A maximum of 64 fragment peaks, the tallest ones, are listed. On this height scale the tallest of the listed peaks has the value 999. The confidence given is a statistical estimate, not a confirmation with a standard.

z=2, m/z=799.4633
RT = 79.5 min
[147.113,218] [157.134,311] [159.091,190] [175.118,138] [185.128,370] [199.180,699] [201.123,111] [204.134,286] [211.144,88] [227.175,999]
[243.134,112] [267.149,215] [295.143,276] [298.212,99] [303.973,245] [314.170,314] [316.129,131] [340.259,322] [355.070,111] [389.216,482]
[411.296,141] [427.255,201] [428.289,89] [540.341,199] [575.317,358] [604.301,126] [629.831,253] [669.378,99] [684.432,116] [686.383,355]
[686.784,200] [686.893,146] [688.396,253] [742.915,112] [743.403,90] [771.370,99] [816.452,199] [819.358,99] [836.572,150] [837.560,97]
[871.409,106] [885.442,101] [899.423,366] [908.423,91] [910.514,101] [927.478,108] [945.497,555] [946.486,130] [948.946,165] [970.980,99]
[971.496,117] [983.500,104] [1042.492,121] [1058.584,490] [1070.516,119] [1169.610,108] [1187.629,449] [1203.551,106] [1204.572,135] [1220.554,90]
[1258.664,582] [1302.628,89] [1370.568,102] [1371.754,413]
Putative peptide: ILLAELEQLK[Carboxymethyl]GQGK 75%
Fragment ions: 147.11: y1; 204.13: y2; 389.22: y4; 575.32: y5; 688.40: y6; 816.45: y7; 945.50: y8; 1058.58: y9; 1187.63: y10; 1258.66: y11; 629.83: y11 2+; 1371.75: y12; 686.38: y12 2+; 742.92: y13 2+; 227.18: b2; 340.26: b3; 411.30: b4; 540.34: b5; 910.51: b8; 927.48: y8-H2O; 1169.61: y10-H2O; 199.18: a2; 157.13: internal LA-CO; 185.13: internal LA; 243.13: internal EL; 298.21: internal LLA; 314.17: internal LAE; 427.26: internal LLAE

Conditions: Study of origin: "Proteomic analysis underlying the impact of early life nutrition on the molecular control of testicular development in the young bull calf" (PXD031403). The sample comes from Bos taurus. Sample details: material: testes parenchyma. Enzymatic digestion was performed using trypsin. Run on Q Exactive, fragmented with HCD.